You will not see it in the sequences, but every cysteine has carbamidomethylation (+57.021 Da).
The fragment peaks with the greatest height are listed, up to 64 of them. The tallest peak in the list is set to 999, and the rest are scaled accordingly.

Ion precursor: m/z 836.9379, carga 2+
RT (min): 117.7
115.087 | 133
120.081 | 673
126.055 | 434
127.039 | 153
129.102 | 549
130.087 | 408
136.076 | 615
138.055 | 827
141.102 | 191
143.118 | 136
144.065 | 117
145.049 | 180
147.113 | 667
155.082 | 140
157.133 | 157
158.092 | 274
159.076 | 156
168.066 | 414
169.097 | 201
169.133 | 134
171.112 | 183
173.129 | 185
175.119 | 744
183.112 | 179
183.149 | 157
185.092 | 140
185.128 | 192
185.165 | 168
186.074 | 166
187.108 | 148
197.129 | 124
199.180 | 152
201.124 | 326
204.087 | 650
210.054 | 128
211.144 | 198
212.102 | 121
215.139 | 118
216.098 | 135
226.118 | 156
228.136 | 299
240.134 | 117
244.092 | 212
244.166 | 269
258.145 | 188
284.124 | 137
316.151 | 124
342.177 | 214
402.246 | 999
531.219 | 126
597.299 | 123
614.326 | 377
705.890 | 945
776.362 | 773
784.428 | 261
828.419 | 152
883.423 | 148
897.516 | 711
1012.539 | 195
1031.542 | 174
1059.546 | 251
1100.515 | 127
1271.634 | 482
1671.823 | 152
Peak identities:
402.246	y4
705.890	y13(2+)
776.362	b6
175.119	y1
897.516	y9
120.081	Imm-F
1271.634	b11
614.326	y6
228.136	int. AVG
158.092	y1-NH3
784.428	y8
1059.546	b9
1012.539	y10
828.419	precursor-NH3(2+)
284.124	int. PDA
531.219	b4-NH3
597.299	y6-NH3
What it could be:
1. FDREIDIGIPDAVGR (99%)
Modifications: none
Formula: C73H117N21O24
Error: +1.9 ppm
Measured neutral mass: 1671.861 Da

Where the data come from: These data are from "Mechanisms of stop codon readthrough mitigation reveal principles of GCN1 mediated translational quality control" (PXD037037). Species listed for the study: Caenorhabditis elegans and Homo sapiens. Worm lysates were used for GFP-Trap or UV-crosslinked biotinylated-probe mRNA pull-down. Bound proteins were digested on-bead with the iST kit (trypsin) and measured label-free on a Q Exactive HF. The proteins were cleaved with trypsin. Instrument: Q Exactive HF; fragmentation: HCD.